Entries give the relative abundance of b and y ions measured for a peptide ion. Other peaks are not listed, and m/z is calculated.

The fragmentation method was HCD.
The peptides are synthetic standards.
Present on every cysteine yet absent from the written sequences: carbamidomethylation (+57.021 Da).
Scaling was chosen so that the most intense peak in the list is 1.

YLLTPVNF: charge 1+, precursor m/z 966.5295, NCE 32
166.086 / 0.070 = y1+
277.155 / 0.580 = b2+
280.129 / 0.800 = y2+
379.198 / 0.100 = y3+
390.239 / 0.180 = b3+
476.250 / 1.000 = y4+
491.286 / 0.140 = b4+
577.298 / 0.210 = y5+

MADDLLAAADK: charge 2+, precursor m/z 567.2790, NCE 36
147.113 / 0.290 = y1+
203.085 / 0.610 = b2+
262.140 / 0.490 = y2+
318.112 / 0.200 = b3+
333.177 / 0.620 = y3+
404.214 / 0.860 = y4+
433.139 / 0.210 = b4+
475.251 / 1.000 = y5+
546.223 / 0.040 = b5+
588.335 / 0.690 = y6+
701.419 / 0.290 = y7+
816.446 / 0.260 = y8+
931.473 / 0.600 = y9+
1002.510 / 0.440 = y10+

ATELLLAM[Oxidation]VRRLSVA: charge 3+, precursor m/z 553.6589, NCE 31
173.092 / 0.210 = b2+
302.135 / 0.130 = b3+
415.219 / 0.070 = b4+
474.276 / 0.030 = y8++
509.795 / 0.290 = y9++
528.303 / 0.030 = b5+
566.337 / 0.580 = y10++
622.879 / 0.850 = y11++
641.387 / 0.010 = b6+
679.421 / 0.820 = y12++
735.927 / 0.030 = b13++
743.942 / 1.000 = y13++
785.461 / 0.030 = b14++
794.466 / 0.100 = y14++

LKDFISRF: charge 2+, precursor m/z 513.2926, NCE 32
166.086 / 0.070 = y1+
242.186 / 0.100 = b2+
322.187 / 0.020 = y2+
357.213 / 0.060 = b3+
409.219 / 0.080 = y3+
456.751 / 0.270 = y7++
504.282 / 0.040 = b4+
522.303 / 0.140 = y4+
669.372 / 0.330 = y5+
784.399 / 1.000 = y6+
912.494 / 0.080 = y7+

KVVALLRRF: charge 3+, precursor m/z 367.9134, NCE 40
166.086 / 0.013 = y1+
228.171 / 0.064 = b2+
296.190 / 0.051 = y4++
322.187 / 0.192 = y2+
327.239 / 0.013 = b3+
352.732 / 0.077 = y5++
388.250 / 0.269 = y6++
390.776 / 0.026 = b7++
398.276 / 0.026 = b4+
437.785 / 0.910 = y7++
478.288 / 0.026 = y3+
487.319 / 1.000 = y8++
591.373 / 0.038 = y4+
704.457 / 0.038 = y5+
775.494 / 0.192 = y6+
874.562 / 0.038 = y7+

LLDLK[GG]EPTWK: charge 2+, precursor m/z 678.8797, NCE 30
147.113 / 0.160 = y1+
227.175 / 0.340 = b2+
333.192 / 0.140 = y2+
342.202 / 0.560 = b3+
434.240 / 0.060 = y3+
451.740 / 0.110 = y6++
455.286 / 0.040 = b4+
508.282 / 0.190 = y7++
531.293 / 0.700 = y4+
565.796 / 0.260 = y8++
622.338 / 0.240 = y9++
660.335 / 0.400 = y5+
697.424 / 0.100 = b5+
826.467 / 0.090 = b6+
902.473 / 0.550 = y6+
1015.557 / 0.260 = y7+
1024.567 / 0.030 = b8+
1130.584 / 1.000 = y8+
1210.647 / 0.020 = b9+
1243.668 / 0.090 = y9+

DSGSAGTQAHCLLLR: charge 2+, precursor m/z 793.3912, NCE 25
175.119 / 0.260 = y1+
288.203 / 0.200 = y2+
347.120 / 0.080 = b4+
401.287 / 0.140 = y3+
475.178 / 0.060 = b6+
514.371 / 0.080 = y4+
556.306 / 0.180 = y9++
584.816 / 0.400 = y10++
620.335 / 0.580 = y11++
663.851 / 0.300 = y12++
674.402 / 0.380 = y5+
692.362 / 0.660 = y13++
704.285 / 0.080 = b8+
735.878 / 1.000 = y14++
811.461 / 0.560 = y6+
882.498 / 0.520 = y7+
912.381 / 0.200 = b10+
1010.556 / 0.420 = y8+
1072.411 / 0.120 = b11+
1111.604 / 0.200 = y9+
1168.625 / 0.560 = y10+
1185.495 / 0.080 = b12+
1239.663 / 0.100 = y11+
1298.579 / 0.100 = b13+
1411.663 / 0.200 = b14+